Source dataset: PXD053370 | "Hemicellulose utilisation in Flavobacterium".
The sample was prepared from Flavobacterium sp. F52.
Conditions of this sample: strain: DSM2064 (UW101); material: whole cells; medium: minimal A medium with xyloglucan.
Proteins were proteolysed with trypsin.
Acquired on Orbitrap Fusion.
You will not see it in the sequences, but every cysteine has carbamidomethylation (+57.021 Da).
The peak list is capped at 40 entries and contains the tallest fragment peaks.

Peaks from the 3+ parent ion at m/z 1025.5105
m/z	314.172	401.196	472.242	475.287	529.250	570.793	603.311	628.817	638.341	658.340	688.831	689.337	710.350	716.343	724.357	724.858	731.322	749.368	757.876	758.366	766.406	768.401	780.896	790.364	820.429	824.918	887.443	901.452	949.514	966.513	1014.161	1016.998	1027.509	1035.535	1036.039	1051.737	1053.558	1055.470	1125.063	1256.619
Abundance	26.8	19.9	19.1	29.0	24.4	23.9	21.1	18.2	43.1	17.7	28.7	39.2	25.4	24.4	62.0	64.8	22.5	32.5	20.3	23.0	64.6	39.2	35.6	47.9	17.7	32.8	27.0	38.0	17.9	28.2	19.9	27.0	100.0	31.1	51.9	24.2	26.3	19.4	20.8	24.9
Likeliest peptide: ALESAGNFLSTLDGALSTADSSSIQYSLQK (confidence 90%)
Modified residues: none
Chemical formula: C132H212N34O50
Monoisotopic mass: 3073.5092 Da
Matched intensity: 34%
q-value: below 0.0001
Neutral mass: 3073.510 Da
Assigned peaks: 314.172 [b3], 401.196 [b4], 472.242 [b5], 475.287 [y4], 570.793 [y10(2+)], 638.341 [y5], 749.368 [y6-17], 757.876 [y14(2+)], 766.406 [y6], 790.364 [b8], 949.514 [y8-17], 966.513 [y8], 1035.535 [y9-18], 1053.558 [y9]